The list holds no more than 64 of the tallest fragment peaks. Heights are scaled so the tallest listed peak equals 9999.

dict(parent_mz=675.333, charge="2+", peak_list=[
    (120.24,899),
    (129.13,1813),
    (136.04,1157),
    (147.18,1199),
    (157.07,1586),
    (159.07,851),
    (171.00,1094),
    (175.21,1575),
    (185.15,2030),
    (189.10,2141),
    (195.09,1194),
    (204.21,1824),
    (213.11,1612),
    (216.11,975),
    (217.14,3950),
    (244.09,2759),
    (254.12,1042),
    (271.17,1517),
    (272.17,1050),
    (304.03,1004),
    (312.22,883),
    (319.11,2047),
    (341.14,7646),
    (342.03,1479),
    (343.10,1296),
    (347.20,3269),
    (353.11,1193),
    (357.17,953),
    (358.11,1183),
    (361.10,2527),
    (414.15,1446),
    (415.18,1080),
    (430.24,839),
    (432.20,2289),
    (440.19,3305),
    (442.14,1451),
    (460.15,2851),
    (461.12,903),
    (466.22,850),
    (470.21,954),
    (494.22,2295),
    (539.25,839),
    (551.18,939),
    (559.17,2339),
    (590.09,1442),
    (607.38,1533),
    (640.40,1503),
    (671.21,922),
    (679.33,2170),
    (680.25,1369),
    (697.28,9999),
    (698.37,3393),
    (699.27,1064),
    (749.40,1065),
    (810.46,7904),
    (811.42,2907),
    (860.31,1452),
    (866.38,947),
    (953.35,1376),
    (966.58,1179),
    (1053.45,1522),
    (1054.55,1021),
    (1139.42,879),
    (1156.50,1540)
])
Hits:
- LCS[Phospho]GVLGTVVHGK | 90%
Modifications: phosphorylation on S3 | Monoisotopic mass: 1348.6574 Da | Matched intensity: 41% | Bonds covered: 10 of 12 | From protein: Mitochondrial carrier homolog 2 (Mtch2, Q791V5) | Residues: 78-90
Fragment assignments:
129.13 y1-H2O
147.18 y1
189.10 a2
204.21 y2
217.14 b2
341.14 y3
440.19 y4
442.14 b5-H3PO4
539.25 y5
640.40 y6
679.33 y7-H2O
697.28 y7
698.37 y7 M+1
810.46 y8
966.58 y10

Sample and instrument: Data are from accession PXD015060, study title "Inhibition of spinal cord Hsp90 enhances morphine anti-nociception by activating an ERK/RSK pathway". The sample derives from Mus musculus. Conditions of this sample: material: spinal cord lysate; extract: SDS-PAGE gel slice, in-gel trypsin digest. What were the spectra measured on? Orbitrap Fusion Lumos. Expect fragment mass errors of up to 0.5 m/z.